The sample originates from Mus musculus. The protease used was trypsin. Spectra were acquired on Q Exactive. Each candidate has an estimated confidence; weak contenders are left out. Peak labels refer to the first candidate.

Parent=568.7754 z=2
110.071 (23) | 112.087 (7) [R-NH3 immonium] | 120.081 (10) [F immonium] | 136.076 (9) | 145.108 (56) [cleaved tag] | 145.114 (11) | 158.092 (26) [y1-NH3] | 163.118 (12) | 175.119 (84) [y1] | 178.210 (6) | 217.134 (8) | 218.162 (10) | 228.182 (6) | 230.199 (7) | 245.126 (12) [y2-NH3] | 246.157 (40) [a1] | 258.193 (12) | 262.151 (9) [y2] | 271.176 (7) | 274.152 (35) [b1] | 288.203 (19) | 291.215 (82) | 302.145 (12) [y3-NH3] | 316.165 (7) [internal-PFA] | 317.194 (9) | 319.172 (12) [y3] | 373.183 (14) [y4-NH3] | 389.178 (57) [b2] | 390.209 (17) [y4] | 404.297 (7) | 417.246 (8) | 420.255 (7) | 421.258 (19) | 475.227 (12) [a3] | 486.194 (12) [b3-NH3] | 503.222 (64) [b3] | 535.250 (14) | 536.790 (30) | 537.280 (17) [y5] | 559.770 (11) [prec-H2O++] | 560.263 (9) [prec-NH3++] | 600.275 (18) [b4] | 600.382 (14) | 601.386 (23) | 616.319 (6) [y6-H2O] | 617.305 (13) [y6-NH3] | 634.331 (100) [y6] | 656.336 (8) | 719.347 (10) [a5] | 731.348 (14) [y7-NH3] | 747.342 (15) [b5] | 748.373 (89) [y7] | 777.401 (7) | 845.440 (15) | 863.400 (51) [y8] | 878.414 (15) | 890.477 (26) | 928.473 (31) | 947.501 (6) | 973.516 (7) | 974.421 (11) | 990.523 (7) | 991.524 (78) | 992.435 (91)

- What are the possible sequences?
  (+144.10)-EDNPFAGSR
Assignment confidence: secure, 99%
Alternatives: n/a

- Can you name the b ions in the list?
  b1, b2, b3, b4 and b5.

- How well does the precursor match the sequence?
  Against the calculated m/z of 568.7763, the error is -1.5 ppm.

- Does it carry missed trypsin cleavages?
  No missed cleavages.

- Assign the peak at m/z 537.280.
  The peak at m/z 537.280 is the ion y5, which here means the last 5 residues (FAGSR), charge 1+.